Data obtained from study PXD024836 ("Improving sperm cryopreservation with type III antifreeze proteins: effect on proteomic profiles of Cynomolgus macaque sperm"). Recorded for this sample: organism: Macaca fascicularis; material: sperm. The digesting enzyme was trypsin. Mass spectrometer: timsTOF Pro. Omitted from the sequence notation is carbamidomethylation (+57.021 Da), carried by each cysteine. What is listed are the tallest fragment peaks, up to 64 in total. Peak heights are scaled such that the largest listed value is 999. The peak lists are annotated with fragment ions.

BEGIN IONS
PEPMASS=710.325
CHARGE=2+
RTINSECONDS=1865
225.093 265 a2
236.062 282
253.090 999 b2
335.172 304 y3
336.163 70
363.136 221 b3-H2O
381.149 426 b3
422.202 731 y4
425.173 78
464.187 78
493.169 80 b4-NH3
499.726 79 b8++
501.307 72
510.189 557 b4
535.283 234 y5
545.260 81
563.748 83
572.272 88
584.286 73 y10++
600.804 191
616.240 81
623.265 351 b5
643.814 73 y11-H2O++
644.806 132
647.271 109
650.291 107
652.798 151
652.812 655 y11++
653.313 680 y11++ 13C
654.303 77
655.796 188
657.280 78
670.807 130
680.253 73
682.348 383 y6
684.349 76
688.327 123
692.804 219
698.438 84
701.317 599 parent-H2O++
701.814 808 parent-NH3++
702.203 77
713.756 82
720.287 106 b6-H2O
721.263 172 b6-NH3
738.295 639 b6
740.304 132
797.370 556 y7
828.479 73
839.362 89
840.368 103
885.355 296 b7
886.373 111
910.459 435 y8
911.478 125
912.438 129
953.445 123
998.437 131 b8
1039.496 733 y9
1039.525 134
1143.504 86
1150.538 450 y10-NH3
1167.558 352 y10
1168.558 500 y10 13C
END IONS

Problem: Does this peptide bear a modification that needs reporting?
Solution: No, none to report.

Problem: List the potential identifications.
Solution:
- DHQELDFISGMK - almost certain, 99%

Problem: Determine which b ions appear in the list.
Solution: b2, b3, b4, b5, b6, b7 and b8.

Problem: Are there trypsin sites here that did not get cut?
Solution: It has none.

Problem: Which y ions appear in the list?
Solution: y3, y4, y5, y6, y7, y8, y9, y10 and y11.

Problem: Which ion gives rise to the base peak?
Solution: m/z 253.090, ion b2, the first 2 residues (DH), charge 1+.